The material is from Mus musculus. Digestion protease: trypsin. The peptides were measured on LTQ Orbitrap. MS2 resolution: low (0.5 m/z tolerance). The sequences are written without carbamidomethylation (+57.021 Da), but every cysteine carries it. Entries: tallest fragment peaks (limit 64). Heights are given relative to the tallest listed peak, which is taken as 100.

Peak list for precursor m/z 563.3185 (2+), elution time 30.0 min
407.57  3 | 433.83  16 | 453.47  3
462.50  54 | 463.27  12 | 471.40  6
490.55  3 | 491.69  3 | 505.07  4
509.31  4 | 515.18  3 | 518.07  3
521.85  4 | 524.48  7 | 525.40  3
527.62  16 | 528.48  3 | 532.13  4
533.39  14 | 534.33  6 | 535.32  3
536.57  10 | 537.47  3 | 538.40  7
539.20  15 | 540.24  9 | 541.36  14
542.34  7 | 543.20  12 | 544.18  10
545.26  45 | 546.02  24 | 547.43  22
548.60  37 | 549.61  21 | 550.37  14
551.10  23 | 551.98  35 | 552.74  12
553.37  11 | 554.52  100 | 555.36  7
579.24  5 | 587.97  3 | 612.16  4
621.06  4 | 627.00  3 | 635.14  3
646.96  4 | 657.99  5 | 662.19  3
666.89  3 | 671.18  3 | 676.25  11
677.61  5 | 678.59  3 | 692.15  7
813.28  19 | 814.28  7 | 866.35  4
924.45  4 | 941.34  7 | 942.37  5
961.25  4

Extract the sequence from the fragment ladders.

The neutral mass calculated from the precursor m/z 563.3185 and charge 2+ is 1124.622 Da.

y ladder from the C-terminus, baseline water + proton = 19.018:
y ion 547.43: +528.41 = residues left unassigned
y ion 676.25: +128.82 = E
y ion 813.28: +137.03 = H
y ion 941.34: +128.06 = K/Q
Mass difference, last y ion to MH+: 184.29 = possibly A + L/I, or P + S (order not shown)

b series, read from the N-terminus, starting from a proton (1.007):
b ion 579.24: +578.23 = residues left unassigned
b ion 692.15: +112.91 = L/I
b ion 866.35: +174.20 = tentatively S + S
What remains between the final b ion and the whole peptide (MH+, less water)? 241.27 = possibly K/Q + L/I (order not shown)

Reading, N- to C-terminus: [184.29](K/Q)HEL[174.20][241.27] (unresolved stretches are given as masses). Mass does not tell L from I, so L stands for either.

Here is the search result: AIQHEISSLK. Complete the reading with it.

The gap of 184.29 is AI, calculated 184.121.
The gap of 174.20 is SS, calculated 174.064.
The gap of 241.27 is LK, calculated 241.179.
Total: 1124.619 Da calculated, 1124.622 Da from the precursor.

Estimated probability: 99%
Peak labels: {"b8^2 or y4": 433.83, "y9^2": 527.62, "y5": 547.43, "prec-H2O^2": 554.52, "b5": 579.24, "y6": 676.25, "b6": 692.15, "y7": 813.28, "y7 isotope": 814.28, "b8": 866.35, "y8": 941.34, "y8 isotope": 942.37}